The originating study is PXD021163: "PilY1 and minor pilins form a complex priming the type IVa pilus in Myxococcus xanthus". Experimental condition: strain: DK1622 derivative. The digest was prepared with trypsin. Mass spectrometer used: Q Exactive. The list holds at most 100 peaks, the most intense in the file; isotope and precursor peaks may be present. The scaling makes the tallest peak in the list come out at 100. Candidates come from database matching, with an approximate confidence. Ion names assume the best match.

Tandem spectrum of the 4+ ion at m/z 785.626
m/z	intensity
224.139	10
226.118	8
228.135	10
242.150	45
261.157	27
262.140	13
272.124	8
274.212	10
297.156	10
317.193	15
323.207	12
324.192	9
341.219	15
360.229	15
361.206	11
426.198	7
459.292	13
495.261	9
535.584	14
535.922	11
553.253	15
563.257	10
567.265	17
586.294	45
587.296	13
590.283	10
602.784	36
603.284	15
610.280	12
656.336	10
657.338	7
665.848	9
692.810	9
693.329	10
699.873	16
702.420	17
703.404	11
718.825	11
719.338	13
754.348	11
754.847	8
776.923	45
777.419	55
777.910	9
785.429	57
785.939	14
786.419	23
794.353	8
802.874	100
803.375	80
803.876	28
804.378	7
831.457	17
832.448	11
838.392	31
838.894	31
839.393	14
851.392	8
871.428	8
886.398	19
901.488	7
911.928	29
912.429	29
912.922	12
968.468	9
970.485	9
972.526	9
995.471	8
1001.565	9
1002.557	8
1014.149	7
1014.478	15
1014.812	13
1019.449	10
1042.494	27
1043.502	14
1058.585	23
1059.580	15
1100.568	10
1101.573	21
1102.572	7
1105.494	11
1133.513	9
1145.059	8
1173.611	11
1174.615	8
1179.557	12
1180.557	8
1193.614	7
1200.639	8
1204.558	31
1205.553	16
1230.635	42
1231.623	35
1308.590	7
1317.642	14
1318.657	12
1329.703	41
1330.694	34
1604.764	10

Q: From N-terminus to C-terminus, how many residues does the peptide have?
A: Residue count: 33.

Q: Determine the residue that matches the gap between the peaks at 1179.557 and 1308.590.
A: Delta = 129.033; match: glutamate (E) (residue mass 129.043).

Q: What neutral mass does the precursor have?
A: 3138.475 Da, which is the difference m/z − 1.00728 multiplied by 4.

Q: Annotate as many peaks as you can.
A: 802.87 y17++; 803.38 y17++ isotope; 586.29 y6; 602.78 b13++; 1204.56 b13; 838.89 y18++ isotope; 838.39 y18++; 911.93 y19++; 912.43 y19++ isotope; 803.88 y17++ 2nd isotope; 1042.49 y11; 886.40 y9; 567.27 b12++; 1205.55 b13 isotope; 1014.48 y32+++ isotope; 317.19 y3; 603.28 b13++ isotope; 535.58 y17+++; 839.39 y18++ 2nd isotope; 1043.50 y11 isotope; 1317.64 b14; 587.30 y6 isotope; 1014.81 y32+++ 2nd isotope; 1179.56 y12; 535.92 y17+++ isotope; 718.83 y15++; 754.35 y16++; 590.28 y12++; 693.33 y22+++; 1604.76 y17; 228.14 b3; 563.26 internal PAGAEH; 297.16 internal PGAA; 1133.51 b12; 968.47 y20++; 851.39 b8; 794.35 y17-NH3++; 1180.56 y12 isotope; 1145.06 y25++; 226.12 internal PGA; 754.85 y16++ isotope; 1308.59 y13; 1014.15 y32+++; 426.20 b8++; 804.38 y17++ 3rd isotope

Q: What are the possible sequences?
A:
1. VGAEEEVHGPGAAIFAPAGAEHGVANDGPDAAR - 99%